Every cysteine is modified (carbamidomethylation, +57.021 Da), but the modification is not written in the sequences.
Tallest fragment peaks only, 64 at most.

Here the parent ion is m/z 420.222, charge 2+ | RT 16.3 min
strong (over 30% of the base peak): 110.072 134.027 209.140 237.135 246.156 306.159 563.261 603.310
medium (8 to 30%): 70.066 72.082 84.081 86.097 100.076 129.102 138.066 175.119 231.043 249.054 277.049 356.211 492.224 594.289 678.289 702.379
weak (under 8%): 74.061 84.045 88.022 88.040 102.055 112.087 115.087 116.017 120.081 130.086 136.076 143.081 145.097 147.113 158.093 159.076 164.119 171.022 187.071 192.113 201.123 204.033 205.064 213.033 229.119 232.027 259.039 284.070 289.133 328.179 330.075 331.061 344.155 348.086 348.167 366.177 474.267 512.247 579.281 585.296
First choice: HVELN[Deamidated]AR
Chance of being right: 0.40
Other possibilities: HVLEN[Deamidated]AR, probability 0.35
Two adjacent residues could be the other way round.
Measured neutral mass: 838.429 Da
Fragment ions under the best match:
72.082 imm(V)
84.045 imm(E-H2O)
86.097 imm(L/I)
102.055 imm(E)
110.072 imm(H)
112.087 imm(R-NH3)
158.093 y1-NH3
159.076 internal N[Deamidated]A-CO
175.119 y1
187.071 internal N[Deamidated]A
201.123 internal VE-CO
209.140 a2
229.119 internal VE
237.135 b2
246.156 y2
289.133 b5-NH3++
344.155 y3-NH3
348.167 b3-H2O
366.177 b3
474.267 y4
585.296 y5-H2O
594.289 b5
603.310 y5
702.379 y6

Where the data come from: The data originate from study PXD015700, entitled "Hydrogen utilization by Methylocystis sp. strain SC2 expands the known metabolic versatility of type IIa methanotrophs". The sample comes from Methylocystis hydrogenophila. Sample details: strain: SC2; material: cells. Digestion was done with trypsin. Analysis was carried out on Q Exactive.